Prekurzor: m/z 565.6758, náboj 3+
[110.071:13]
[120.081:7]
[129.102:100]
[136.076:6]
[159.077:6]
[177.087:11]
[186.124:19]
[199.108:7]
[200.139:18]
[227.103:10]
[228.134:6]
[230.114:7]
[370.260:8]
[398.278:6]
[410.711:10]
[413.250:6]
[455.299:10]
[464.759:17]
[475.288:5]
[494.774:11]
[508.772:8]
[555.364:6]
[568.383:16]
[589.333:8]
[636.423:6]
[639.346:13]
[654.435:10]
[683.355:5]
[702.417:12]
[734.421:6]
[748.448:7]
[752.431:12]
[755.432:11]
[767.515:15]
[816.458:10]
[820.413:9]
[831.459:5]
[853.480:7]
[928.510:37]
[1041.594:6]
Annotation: 159.077 -> y2-H2O, 177.087 -> y2, 200.139 -> b2, 228.134 -> int. AVG, 398.278 -> int. GKVI, 413.250 -> int. LNGK, 464.759 -> y9++, 475.288 -> y5, 555.364 -> b6, 589.333 -> y6, 636.423 -> b7-H2O, 639.346 -> int. PELNGK, 654.435 -> b7, 702.417 -> y7, 748.448 -> y15++, 767.515 -> b8, 831.459 -> y8, 928.510 -> y9, 1041.594 -> y10
Proposed peptides:
1. AKAVGKVIPELNGKLTG | tentative, 50%
2. AKAVGKVLPELNGKLTG | tentative, 50%

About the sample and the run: Organisms in this study: Escherichia coli and Homo sapiens. Sample conditions: strain: A549; material: cells. A protease was not used on the sample before the peptides were measured. Instrument and fragmentation method: Orbitrap Exploris 480, HCD.